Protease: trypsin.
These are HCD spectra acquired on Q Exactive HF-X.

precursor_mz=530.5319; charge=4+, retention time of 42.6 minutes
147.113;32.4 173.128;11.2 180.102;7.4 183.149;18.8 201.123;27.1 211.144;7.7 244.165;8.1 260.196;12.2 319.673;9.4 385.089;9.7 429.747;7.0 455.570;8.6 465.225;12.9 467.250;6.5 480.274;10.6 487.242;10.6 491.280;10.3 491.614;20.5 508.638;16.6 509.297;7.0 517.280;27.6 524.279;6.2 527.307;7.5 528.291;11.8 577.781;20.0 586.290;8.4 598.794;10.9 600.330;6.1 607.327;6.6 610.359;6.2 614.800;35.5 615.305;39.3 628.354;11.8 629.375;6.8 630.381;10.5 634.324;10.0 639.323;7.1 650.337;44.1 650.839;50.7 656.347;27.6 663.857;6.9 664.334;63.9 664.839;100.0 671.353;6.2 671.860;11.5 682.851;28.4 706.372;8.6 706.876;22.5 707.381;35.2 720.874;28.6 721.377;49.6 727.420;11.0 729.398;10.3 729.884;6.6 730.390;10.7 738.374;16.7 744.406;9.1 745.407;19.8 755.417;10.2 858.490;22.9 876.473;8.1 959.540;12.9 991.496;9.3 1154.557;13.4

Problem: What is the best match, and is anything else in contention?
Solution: QGRSVQVPIYDFTTHSRK
Confidence in the match: very high

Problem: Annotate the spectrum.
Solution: 147.113: y(1), 527.307: y(4), 628.354: y(5), 729.398: y(6), 876.473: y(7), 991.496: y(8), 1154.557: y(9), 577.781: y(9)++, 634.324: y(10)++, 682.851: y(11)++, 455.570: y(11)+++, 528.291: b(5), 656.347: b(6), 755.417: b(7), 509.297: y(4)-H2O, 487.242: y(8)-H2O++, 639.323: b(6)-NH3, 319.673: b(6)-H2O++, 727.420: a(7)

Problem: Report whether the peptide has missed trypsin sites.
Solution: Yes, 2; the enzyme did not cut after R3 and R17.

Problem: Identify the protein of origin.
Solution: Uridine-cytidine kinase-like 1 (Uckl1, Q91YL3), residues 174 to 191.